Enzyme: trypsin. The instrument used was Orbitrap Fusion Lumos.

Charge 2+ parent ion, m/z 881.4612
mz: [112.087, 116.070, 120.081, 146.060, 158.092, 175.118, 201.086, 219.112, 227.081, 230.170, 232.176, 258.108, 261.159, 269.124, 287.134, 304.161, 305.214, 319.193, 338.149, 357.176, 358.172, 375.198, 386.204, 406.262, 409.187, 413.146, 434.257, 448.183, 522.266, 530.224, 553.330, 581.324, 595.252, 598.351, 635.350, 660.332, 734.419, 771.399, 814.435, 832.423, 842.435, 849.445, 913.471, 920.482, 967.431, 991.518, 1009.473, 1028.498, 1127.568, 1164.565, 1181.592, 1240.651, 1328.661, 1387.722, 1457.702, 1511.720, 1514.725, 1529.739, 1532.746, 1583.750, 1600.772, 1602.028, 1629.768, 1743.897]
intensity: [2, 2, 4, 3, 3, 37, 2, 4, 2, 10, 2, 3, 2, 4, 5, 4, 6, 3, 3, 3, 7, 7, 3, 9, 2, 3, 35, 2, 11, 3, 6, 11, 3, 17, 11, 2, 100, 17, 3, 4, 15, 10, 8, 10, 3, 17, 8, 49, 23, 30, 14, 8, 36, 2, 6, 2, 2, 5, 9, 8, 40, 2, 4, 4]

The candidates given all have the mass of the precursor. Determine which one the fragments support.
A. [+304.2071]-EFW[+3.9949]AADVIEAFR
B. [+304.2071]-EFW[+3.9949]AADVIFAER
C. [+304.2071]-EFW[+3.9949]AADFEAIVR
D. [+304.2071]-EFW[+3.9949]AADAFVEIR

Candidate B.

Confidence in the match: 90%
Interpreted peaks: 112.087 -> R-NH3 immonium, 120.081 -> F immonium, 158.092 -> y1-NH3+, 175.118 -> y1+, 201.086 -> internal AE, 219.112 -> internal FA, 258.108 -> internal AAD, 261.159 -> internal IF, 287.134 -> y2-NH3+, 304.161 -> y2+, 305.214 -> tag ion, 338.149 -> internal FW[+3.9949], 357.176 -> internal AADV, 358.172 -> y3-NH3+, 375.198 -> y3+, 406.262 -> a1+, 409.187 -> internal FW[+3.9949]A, 434.257 -> b1+, 448.183 -> internal W[+3.9949]AAD, 522.266 -> y4+, 553.330 -> a2+, 581.324 -> b2+, 635.350 -> y5+, 734.419 -> y6+, 771.399 -> b3+, 814.435 -> a4+, 832.423 -> y7-NH3+, 842.435 -> b4+, 849.445 -> y7+, 913.471 -> b5+, 920.482 -> y8+, 991.518 -> y9+, 1028.498 -> b6+, 1127.568 -> b7+, 1164.565 -> y10-NH3+, 1181.592 -> y10+, 1240.651 -> b8+, 1328.661 -> y11+, 1387.722 -> b9+